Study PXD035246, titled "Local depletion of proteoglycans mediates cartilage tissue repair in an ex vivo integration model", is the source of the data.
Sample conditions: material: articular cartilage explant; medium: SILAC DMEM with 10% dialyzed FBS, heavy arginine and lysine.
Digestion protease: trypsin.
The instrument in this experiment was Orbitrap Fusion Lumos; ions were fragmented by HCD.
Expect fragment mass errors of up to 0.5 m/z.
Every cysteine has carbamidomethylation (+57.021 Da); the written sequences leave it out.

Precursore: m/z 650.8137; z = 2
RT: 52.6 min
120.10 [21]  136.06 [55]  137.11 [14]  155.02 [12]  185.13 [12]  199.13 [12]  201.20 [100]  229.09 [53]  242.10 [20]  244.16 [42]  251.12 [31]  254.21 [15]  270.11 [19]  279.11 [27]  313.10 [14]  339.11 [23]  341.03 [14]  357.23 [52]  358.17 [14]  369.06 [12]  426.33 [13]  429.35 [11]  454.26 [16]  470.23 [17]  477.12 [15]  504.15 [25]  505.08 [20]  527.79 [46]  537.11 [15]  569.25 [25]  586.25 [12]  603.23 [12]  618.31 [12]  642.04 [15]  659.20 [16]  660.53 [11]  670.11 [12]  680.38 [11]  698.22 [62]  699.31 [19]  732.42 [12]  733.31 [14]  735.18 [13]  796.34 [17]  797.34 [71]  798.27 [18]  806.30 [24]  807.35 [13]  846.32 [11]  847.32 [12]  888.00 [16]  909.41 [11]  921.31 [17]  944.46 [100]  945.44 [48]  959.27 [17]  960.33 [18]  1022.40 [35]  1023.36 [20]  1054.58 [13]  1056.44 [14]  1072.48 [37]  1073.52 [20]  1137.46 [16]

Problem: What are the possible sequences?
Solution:
  YDTDFYILDK[+8.0142] (prob. 99%)

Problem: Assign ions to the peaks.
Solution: y8 = 1022.40, a2 = 251.12, b2 = 279.11, y9++ = 569.25, y6 = 806.30, imm F = 120.10, y8 iso1 = 1023.36, y2 = 270.11, y7 = 921.31, y5 = 659.20, y9 = 1137.46, b4-H2O = 477.12, y6 iso1 = 807.35, y1 = 155.02

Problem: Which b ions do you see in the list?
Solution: b2.

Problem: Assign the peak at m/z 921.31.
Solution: The ion observed at m/z 921.31 is y7. It represents the last 7 residues (DFYILDK), charge 1+.

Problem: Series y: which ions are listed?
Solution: y1, y2, y5, y6, y7, y8 and y9.

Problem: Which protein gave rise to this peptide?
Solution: Aspartate--tRNA ligase, cytoplasmic (F1S0D9), residues 384 to 393; the same sequence is also encoded elsewhere (other genes: 14).